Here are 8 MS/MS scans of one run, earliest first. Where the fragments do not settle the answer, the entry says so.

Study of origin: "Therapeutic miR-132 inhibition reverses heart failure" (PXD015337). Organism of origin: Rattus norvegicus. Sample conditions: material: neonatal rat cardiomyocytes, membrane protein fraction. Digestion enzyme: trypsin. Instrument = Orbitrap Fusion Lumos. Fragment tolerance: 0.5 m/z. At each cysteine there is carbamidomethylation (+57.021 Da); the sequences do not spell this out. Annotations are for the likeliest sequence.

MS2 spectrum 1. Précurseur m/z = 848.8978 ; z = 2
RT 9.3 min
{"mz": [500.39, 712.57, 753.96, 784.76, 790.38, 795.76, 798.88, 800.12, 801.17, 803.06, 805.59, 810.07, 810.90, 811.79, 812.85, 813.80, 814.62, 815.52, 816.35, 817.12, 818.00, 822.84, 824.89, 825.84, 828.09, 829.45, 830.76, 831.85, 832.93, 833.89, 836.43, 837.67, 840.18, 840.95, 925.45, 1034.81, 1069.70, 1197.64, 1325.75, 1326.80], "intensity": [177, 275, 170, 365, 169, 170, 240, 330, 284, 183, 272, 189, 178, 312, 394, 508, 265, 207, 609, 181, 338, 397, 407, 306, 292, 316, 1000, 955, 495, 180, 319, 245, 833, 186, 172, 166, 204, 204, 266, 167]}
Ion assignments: y6 500.39 | y16(2+) 712.57 | y18(2+) 784.76 | parent-H2O(2+) 840.18 | y10 925.45 | y12 1069.70 | b13 1197.64 | b15 1325.75
Sequence: EGSPGAEGSPGRDGAPGAK, 0.90
Modified residues: none
Theoretical neutral mass: 1695.7812 Da

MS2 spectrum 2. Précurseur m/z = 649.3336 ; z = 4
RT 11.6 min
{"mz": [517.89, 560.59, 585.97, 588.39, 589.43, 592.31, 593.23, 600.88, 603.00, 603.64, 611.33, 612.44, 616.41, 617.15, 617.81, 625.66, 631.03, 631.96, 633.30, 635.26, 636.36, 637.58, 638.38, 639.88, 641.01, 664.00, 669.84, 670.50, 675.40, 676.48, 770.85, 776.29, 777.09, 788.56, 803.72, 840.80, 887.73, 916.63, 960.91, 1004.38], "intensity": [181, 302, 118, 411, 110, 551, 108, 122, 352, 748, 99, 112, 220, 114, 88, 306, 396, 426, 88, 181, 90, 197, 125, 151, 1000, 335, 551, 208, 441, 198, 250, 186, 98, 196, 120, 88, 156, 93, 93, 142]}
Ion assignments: b14(3+) 560.59 | y6 588.39 | y6 13C 589.43 | b16(3+) 641.01 | b17(3+) 669.84 | y7 675.40 | b13(2+) 776.29 | y8 788.56 | y9 916.63 | b16(2+) 960.91 | b17(2+) 1004.38
Sequence: RSTRLEQHSQQAQQQLSPATSGR, 0.90
Modified residues: none
Theoretical neutral mass: 2593.3069 Da

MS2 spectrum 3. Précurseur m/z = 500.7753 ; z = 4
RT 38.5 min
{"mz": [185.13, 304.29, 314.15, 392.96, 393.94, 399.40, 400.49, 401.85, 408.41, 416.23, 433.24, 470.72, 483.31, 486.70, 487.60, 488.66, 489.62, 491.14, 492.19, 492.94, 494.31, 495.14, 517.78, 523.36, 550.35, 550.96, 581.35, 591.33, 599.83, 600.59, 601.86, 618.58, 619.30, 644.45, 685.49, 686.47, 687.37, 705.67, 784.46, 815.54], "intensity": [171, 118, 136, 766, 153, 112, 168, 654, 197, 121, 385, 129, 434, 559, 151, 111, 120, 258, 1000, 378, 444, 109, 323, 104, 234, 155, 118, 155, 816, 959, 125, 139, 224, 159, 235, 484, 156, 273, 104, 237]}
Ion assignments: y2 304.29 | b10(3+) 400.49 | y7(2+) 401.85 | y3-NH3 416.23 | y3 433.24 | b9(2+) 550.35 | y5 591.33 | b10(2+) 599.83 | b12(2+) 705.67 | b14(2+) or y7-H2O 784.46
Sequence: KYKVPQLEIVPNSAEER, 0.90
Modified residues: none
Theoretical neutral mass: 1999.0738 Da

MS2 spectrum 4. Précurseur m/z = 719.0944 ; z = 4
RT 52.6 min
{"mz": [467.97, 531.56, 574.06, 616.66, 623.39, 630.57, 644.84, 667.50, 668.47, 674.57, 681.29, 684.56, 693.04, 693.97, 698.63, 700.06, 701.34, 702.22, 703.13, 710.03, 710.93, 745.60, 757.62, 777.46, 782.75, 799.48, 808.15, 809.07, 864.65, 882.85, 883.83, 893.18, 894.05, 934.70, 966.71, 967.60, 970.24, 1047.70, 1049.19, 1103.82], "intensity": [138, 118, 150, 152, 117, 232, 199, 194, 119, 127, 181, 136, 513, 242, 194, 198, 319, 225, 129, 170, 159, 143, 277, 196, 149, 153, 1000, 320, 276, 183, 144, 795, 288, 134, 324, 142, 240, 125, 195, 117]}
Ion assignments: b11(2+) 574.06 | y5 623.39 | b12(2+) 630.57 | b13(2+) 681.29 | y13(2+) 693.04 | b14(2+) 745.60 | y14(2+) 757.62 | y7 777.46 | y15(2+) 808.15 | y16(2+) 864.65 | y17(2+) 893.18 | y18(2+) 966.71 | b20(2+) 1049.19
Sequence: LAKGELLGCFGLTEPNHGSDPGSMETR, 0.90
Modified residues: only the fixed ones
Theoretical neutral mass: 2872.3484 Da

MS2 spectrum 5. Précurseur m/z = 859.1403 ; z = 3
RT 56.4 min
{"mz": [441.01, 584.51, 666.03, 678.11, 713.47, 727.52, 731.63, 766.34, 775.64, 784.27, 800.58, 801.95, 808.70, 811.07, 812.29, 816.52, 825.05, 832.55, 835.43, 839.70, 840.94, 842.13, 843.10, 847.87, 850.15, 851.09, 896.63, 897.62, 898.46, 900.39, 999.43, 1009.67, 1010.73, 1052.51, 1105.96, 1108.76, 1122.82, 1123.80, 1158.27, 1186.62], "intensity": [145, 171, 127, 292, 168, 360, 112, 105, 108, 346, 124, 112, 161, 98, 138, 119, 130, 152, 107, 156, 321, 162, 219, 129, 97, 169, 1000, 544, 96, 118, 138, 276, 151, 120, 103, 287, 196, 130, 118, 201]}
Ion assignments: y5 584.51 | b13(2+) 678.11 | b14(2+) 727.52 | b15(2+) 784.27 | b16(2+) 840.94 | y8 896.63 | y9 1009.67 | y9 13C 1010.73 | y10 1122.82 | y10 13C 1123.80 | b11 1186.62
Sequence: GVAEVLRDGECPAVIIPSKPLAQR, 0.90
Modified residues: only the fixed ones
Theoretical neutral mass: 2574.3952 Da

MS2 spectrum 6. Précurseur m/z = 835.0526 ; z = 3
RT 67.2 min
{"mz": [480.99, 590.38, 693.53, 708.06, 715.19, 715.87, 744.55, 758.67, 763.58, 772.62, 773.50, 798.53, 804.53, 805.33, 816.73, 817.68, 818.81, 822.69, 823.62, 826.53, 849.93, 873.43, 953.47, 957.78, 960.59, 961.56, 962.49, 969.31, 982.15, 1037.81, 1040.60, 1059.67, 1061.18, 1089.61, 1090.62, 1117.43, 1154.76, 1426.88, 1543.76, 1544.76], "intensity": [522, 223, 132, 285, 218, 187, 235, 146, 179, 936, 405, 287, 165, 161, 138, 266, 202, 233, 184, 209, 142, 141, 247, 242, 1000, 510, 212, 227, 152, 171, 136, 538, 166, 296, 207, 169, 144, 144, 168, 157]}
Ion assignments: y8(2+) 480.99 | y5 590.38 | b5 693.53 | b11(2+) 708.06 | b12-H2O(2+) 763.58 | b12(2+) 772.62 | b6-H2O 804.53 | b6 822.69 | y16-H2O(2+) 953.47 | b15(2+) 957.78 | y8 960.59 | y8 13C 961.56 | y9 1089.61 | y9 13C 1090.62 | b12 1543.76 | b12 13C 1544.76
Sequence: FREFLEAQDDYEPSWSLQDK, 0.90
Modified residues: none
Theoretical neutral mass: 2502.1339 Da

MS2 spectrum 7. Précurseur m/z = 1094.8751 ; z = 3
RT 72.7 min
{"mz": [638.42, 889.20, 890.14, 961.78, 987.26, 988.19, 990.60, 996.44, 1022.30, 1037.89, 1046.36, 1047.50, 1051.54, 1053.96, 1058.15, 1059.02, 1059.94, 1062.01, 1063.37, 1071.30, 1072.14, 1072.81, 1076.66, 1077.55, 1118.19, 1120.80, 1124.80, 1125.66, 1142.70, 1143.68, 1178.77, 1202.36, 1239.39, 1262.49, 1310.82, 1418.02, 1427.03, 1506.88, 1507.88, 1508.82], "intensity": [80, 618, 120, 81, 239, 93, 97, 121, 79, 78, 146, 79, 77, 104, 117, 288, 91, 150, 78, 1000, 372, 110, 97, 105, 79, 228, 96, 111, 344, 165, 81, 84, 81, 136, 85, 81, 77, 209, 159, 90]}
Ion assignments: y17(2+) 889.20 | y19(2+) 987.26 | y20(2+) 1022.30 | b21(2+) 1053.96 | y21-H2O(2+) 1062.01 | y21(2+) 1071.30 | b22-H2O(2+) 1118.19 | y22(2+) 1120.80 | b11-NH3 1125.66 | b11 1142.70 | b11 13C 1143.68 | y25(2+) 1262.49 | y28(2+) 1427.03 | b15 1506.88 | b15 13C 1507.88
Sequence: FLAVSQNPADVPAPVPTGSQEFGAADQQGDLR, 0.60

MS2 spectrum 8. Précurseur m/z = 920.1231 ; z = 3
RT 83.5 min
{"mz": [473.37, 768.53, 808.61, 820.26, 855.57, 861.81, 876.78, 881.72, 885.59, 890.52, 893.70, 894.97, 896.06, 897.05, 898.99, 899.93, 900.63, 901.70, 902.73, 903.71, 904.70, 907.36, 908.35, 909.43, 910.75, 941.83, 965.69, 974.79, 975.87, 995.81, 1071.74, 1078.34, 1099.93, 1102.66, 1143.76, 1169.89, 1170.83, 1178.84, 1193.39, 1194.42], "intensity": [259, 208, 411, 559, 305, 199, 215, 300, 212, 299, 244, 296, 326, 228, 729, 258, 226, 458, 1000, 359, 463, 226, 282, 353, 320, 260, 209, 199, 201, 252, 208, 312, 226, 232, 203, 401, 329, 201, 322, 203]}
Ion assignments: y4 473.37 | y7 808.61 | b18-H2O(2+) 820.26 | b19-H2O(2+) 901.70 | b19(2+) 910.75 | b21-H2O(2+) 995.81 | b22(2+) 1078.34 | y9 1102.66 | b23(2+) 1143.76
Sequence: LGLEGGAIADSQISASSVYMGFMGLQR, 0.60